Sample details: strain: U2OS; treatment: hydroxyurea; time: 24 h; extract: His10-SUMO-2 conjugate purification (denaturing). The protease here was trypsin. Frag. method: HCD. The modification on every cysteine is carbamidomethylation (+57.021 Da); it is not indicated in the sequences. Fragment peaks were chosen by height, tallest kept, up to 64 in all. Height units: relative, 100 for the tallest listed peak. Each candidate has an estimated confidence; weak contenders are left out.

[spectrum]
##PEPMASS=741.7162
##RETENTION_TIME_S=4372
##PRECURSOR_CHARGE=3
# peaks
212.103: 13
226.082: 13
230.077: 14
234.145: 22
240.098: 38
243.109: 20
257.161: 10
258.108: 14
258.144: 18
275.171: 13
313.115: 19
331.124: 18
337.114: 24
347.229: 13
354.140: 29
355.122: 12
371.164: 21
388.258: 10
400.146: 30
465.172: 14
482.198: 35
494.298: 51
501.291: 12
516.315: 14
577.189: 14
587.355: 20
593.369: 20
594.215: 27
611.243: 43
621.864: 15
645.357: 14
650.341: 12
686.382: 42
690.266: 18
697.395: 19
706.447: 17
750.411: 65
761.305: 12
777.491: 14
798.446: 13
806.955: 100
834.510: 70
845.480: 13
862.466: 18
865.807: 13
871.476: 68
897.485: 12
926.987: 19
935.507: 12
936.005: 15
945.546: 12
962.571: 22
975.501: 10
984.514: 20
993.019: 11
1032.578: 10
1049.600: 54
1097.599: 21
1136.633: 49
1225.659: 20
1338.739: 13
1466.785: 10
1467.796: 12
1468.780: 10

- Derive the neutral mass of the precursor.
  Result 2222.127 Da; calc: (m/z − 1.00728) × 3.

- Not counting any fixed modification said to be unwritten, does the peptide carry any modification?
  Yes, the peptide bears cyclisation to pyroglutamate on the N-terminus.

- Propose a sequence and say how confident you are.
  (pyro)-QQNQELQEQLRSLEQLQK
Certainty: near certain, 99%

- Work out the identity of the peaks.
    212.10 a2
  240.10 b2
  243.11 int QN
  257.16 y2-H2O
  258.11 int QE
  258.14 y2-NH3
  275.17 y2
  337.11 b3-NH3
  354.14 b3
  388.26 y3
  465.17 b4-NH3
  482.20 b4
  501.29 y8++
  516.32 y4
  594.22 b5-NH3
  611.24 b5
  621.86 y10++
  645.36 y5
  686.38 y11++
  750.41 y12++
  798.45 y13-NH3++
  806.96 y13++
  845.48 y7
  862.47 y14-H2O++
  871.48 y14++
  926.99 y15-NH3++
  935.51 y15++
  936.01 y15++ 13C

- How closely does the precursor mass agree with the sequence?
  m/z calculated: 741.7170. Resulting error: -1.1 ppm.

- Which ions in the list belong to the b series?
  b2, b3, b4 and b5.

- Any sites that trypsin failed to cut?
  1 altogether: after R11.